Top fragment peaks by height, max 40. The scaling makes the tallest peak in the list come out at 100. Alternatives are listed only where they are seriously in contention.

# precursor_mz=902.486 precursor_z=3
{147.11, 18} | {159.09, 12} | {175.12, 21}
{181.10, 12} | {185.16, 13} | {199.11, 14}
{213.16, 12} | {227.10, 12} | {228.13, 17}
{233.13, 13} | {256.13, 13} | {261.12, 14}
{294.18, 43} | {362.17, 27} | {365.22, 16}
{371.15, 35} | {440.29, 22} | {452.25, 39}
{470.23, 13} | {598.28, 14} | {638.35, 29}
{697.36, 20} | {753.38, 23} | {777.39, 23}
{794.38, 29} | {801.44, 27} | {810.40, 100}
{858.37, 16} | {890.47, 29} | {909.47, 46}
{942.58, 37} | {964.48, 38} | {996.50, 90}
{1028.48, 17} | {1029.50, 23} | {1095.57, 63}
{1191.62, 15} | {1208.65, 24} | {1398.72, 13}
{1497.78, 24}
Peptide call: KPTLPYTPGTDVAGVIVSVGDSVSAFK
Posterior probability: 99%
Elemental formula: C123H197N29O39 | Observed mass: 2704.436 Da | Order not fixed by the main ion series: K1-L4, P5-T7, P8-G14, S22-V23
Marked peaks:
{147.11, 18} (y1) | {159.09, 12} (unassigned) | {175.12, 21} (unassigned)
{181.10, 12} (int. PT-H2O) | {185.16, 13} (int. VI-CO) | {199.11, 14} (int. PT)
{213.16, 12} (int. VI) | {227.10, 12} (unassigned) | {228.13, 17} (int. VAG)
{233.13, 13} (int. PY-CO) | {256.13, 13} (int. TPG) | {261.12, 14} (int. PY)
{294.18, 43} (y2) | {362.17, 27} (int. PYT) | {365.22, 16} (y3)
{371.15, 35} (int. PGTD) | {440.29, 22} (b4) | {452.25, 39} (y4)
{470.23, 13} (int. PGTDV) | {598.28, 14} (unassigned) | {638.35, 29} (y6)
{697.36, 20} (unassigned) | {753.38, 23} (y7) | {777.39, 23} (unassigned)
{794.38, 29} (unassigned) | {801.44, 27} (b7) | {810.40, 100} (y8)
{858.37, 16} (unassigned) | {890.47, 29} (b18-NH3(2+)) | {909.47, 46} (y9)
{942.58, 37} (unassigned) | {964.48, 38} (unassigned) | {996.50, 90} (y10)
{1028.48, 17} (unassigned) | {1029.50, 23} (unassigned) | {1095.57, 63} (y11)
{1191.62, 15} (y12-NH3) | {1208.65, 24} (y12) | {1398.72, 13} (b14)
{1497.78, 24} (b15)

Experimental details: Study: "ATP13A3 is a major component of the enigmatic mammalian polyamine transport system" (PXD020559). Taxon: Cricetulus griseus. The study asks why mutant Chinese hamster ovary cells (CHO-MG) take up less polyamine and resist the polyamine synthesis inhibitor MGBG. Label-free membrane proteomics compared four biological replicates each of wild-type CHO and CHO-MG cells, alongside genome sequencing and knockdown or complementation of ATP13A3. The sample: strain: CHO cells; material: cells; extract: membrane fraction. The proteins were cleaved with trypsin. MS instrument: Q Exactive HF. Note that fragments of known charge are reported as if singly charged.